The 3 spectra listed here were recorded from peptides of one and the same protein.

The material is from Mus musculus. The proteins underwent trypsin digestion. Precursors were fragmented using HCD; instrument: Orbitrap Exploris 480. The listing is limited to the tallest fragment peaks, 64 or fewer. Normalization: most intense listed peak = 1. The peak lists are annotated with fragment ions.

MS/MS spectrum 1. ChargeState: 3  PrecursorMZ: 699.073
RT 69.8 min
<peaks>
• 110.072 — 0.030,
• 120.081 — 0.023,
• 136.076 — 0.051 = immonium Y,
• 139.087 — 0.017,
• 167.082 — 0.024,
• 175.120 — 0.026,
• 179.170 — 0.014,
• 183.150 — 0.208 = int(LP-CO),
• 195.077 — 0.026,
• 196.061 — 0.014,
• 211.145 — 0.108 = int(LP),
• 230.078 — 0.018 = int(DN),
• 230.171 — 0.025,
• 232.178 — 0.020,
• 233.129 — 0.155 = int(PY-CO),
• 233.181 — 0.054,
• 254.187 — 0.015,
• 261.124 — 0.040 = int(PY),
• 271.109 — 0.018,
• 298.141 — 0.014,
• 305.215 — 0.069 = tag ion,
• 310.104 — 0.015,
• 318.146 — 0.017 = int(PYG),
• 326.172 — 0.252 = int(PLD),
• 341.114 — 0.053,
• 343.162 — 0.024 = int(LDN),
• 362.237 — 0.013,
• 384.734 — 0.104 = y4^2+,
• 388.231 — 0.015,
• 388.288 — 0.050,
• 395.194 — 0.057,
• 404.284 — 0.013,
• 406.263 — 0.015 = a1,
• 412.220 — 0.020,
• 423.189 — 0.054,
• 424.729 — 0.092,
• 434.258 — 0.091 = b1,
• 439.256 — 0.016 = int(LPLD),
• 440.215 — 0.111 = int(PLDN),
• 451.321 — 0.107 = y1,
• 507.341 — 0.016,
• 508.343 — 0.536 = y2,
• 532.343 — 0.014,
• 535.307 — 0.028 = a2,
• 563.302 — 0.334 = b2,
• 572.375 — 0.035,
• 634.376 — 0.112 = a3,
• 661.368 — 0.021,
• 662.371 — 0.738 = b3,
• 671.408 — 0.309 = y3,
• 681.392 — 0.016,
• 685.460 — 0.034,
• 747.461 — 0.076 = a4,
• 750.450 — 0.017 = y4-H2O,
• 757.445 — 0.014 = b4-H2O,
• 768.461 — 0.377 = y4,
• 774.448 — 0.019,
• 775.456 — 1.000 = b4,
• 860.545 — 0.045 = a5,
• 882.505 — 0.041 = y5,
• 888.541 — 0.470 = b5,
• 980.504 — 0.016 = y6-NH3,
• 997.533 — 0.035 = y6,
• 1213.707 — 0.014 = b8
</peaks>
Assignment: (+304.21)-EEVLLPLDNPYGK(+304.21) (0.99)

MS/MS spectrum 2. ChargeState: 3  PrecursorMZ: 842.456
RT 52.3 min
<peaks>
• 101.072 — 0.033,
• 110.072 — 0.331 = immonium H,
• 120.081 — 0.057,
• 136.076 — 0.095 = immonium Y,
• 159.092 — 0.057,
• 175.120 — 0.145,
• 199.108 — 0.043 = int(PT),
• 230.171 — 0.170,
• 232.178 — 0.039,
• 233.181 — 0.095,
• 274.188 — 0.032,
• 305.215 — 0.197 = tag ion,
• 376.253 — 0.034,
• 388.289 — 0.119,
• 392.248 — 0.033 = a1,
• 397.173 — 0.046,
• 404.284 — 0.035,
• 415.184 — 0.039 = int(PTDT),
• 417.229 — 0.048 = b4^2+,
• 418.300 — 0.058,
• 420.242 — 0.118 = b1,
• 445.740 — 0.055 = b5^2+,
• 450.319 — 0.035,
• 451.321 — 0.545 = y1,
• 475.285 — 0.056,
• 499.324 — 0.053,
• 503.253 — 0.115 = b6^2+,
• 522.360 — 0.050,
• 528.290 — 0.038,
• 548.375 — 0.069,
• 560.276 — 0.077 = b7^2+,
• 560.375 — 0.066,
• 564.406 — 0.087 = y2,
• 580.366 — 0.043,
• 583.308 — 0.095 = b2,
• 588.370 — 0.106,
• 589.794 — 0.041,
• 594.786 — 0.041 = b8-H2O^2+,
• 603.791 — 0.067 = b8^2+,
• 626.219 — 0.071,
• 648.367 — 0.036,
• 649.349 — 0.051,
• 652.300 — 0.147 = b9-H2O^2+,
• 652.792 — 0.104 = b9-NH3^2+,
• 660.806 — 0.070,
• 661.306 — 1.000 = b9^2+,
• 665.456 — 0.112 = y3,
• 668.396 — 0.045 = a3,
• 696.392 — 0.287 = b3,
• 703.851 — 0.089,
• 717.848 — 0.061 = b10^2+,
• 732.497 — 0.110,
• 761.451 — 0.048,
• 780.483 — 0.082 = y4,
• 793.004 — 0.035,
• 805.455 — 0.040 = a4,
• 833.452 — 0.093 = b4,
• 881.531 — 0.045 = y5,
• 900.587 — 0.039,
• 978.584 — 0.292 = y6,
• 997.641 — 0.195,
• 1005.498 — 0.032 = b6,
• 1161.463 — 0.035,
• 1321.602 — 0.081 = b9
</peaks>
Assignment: (+304.21)-DYLHGDNSDIIPTDTIK(+304.21) (0.99)

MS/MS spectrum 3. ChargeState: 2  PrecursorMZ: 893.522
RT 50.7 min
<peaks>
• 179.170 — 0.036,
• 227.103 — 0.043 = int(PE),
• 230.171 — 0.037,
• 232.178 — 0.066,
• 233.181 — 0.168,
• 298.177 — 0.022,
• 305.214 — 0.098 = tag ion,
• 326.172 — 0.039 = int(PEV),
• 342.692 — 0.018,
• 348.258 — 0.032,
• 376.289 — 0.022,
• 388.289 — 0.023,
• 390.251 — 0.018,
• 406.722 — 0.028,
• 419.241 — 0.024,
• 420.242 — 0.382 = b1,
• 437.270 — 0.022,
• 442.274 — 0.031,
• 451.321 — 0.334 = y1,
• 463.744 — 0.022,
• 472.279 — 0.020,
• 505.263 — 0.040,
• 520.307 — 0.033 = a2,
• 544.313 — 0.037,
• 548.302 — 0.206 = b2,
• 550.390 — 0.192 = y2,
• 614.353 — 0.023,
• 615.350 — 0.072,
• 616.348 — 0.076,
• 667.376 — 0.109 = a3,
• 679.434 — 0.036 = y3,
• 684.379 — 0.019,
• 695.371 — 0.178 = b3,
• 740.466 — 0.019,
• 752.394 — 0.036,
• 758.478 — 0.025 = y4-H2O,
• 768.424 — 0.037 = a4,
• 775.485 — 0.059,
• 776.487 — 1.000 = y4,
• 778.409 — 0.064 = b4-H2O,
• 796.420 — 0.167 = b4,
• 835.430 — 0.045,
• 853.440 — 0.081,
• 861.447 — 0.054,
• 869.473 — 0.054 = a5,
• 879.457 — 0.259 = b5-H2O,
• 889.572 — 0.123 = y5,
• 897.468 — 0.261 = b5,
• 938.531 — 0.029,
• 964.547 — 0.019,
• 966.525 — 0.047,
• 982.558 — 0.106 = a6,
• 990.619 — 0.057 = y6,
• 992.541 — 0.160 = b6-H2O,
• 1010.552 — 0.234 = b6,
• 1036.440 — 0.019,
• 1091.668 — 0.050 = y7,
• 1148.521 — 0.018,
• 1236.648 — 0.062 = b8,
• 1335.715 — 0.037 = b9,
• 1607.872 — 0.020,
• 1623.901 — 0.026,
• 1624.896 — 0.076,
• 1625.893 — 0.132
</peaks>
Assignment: (+304.21)-DQFTTLPEVK(+304.21) (0.99)

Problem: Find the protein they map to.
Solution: Uricase (Uox, P25688).

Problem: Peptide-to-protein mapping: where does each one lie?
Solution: DYLHGDNSDIIPTDTIK (56-72), DQFTTLPEVK (176-185), EEVLLPLDNPYGK (278-290).

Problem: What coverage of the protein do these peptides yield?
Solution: Covered: 40 of 303 residues = 13%.